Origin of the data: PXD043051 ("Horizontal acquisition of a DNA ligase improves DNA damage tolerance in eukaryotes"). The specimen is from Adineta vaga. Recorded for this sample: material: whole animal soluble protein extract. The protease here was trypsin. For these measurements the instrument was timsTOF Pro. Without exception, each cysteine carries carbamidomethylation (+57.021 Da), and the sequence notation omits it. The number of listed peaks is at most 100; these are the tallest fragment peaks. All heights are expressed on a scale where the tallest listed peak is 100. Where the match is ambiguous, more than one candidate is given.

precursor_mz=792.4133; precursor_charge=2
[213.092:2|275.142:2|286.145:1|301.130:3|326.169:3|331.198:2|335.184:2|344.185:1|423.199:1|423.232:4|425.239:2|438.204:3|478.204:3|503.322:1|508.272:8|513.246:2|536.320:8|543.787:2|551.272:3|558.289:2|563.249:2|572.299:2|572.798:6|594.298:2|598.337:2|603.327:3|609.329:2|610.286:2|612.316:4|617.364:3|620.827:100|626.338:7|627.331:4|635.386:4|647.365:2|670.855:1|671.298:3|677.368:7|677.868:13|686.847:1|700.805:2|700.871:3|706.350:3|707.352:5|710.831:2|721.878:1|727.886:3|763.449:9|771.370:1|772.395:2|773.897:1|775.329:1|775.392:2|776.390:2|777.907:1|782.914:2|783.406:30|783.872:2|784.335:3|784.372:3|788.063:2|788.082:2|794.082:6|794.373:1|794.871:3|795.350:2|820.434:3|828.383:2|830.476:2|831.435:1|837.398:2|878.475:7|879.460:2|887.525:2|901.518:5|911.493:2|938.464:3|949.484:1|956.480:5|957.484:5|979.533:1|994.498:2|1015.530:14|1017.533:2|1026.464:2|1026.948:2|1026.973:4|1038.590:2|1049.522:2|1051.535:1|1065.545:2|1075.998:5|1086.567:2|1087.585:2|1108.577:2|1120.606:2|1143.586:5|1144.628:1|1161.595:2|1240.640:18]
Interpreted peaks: b3-H2O (326.17) | b3 (344.19) | y3 (423.23) | internal-PGAHD (478.20) | y8++ (508.27) | y4 (536.32) | y9++ (543.79) | b6-H2O (551.27) | y10++ (572.30) | y11-NH3++ (612.32) | y11++ (620.83) | y5 (635.39) | y12++ (677.37) | b7 (706.35) | y13++ (727.89) | y6 (763.45) | parent-H2O++ (783.41) | y7 (878.48) | y8 (1015.53) | y9 (1086.57) | y10 (1143.59) | b11 (1161.60) | y11 (1240.64)
Sequences that fit:
1. ETIPGAHDQVIFTR [0.99]
Elemental formula: C70H110N20O22; Monoisotopic mass: 1582.8104 Da; Mass error: +1.1 ppm; Bond coverage: 11 of 13; Precursor neutral mass: 1582.812 Da; Specificity: one end was not made by the enzyme